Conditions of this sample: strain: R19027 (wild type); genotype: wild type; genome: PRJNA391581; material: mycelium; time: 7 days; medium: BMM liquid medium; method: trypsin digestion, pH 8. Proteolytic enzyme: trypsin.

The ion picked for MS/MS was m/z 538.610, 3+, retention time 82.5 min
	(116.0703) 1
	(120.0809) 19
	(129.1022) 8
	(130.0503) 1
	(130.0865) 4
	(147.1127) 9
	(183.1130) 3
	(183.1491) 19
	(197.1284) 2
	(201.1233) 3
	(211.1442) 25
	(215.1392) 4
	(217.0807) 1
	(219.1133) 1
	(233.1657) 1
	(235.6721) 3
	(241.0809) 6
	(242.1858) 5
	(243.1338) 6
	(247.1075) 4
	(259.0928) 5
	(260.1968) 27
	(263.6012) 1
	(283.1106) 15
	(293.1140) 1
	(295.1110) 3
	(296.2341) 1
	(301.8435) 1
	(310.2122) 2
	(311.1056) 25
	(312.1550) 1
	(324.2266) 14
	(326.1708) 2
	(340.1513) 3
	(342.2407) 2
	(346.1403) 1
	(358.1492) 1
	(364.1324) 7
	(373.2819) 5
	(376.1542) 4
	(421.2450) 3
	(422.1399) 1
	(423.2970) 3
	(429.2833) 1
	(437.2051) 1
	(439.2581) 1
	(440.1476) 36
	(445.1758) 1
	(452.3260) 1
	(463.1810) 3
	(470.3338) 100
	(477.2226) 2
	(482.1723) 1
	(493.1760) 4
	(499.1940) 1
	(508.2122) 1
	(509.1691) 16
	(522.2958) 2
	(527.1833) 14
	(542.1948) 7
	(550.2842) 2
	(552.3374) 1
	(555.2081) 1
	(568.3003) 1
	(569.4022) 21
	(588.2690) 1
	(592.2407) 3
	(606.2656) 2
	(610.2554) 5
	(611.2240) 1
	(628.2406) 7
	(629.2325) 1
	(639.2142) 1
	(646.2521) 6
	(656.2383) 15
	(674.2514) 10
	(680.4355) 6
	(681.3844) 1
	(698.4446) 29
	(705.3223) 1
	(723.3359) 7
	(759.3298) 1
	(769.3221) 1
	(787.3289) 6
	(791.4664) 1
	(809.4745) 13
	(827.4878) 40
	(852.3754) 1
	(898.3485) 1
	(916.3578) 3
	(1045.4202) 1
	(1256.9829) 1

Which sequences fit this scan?
1) M[Oxidation]YESFLEEVPILK | 99%

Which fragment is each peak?
  120.0809 imm F
  129.1022 y1-H2O
  130.0865 y1-NH3
  147.1127 y1
  183.1491 internal PI-CO
  197.1284 internal VP
  211.1442 internal PI
  215.1392 internal LE-CO
  217.0807 internal ES
  235.6721 y4(2+)
  241.0809 internal EE-H2O
  242.1858 y2-H2O
  243.1338 internal LE
  247.1075 b2-CH4SO
  259.0928 internal EE
  260.1968 y2
  283.1106 a2
  293.1140 internal YE
  310.2122 internal VPI
  311.1056 b2
  324.2266 internal PIL
  326.1708 internal EVP
  373.2819 y3
  422.1399 b3-H2O
  423.2970 internal VPIL
  439.2581 internal EVPI
  440.1476 b3
  452.3260 y4-H2O
  463.1810 b4-CH4SO
  470.3338 y4
  509.1691 b4-H2O
  527.1833 b4
  569.4022 y5
  610.2554 b5-CH4SO
  646.2521 a5
  656.2383 b5-H2O
  674.2514 b5
  680.4355 y6-H2O
  698.4446 y6
  723.3359 b6-CH4SO
  769.3221 b6-H2O
  787.3289 b6
  809.4745 y7-H2O
  827.4878 y7
  852.3754 b7-CH4SO
  1045.4202 b8

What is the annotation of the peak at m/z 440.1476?
The signal at m/z 440.1476 corresponds to b3, namely the first 3 residues (MYE), charge 1+.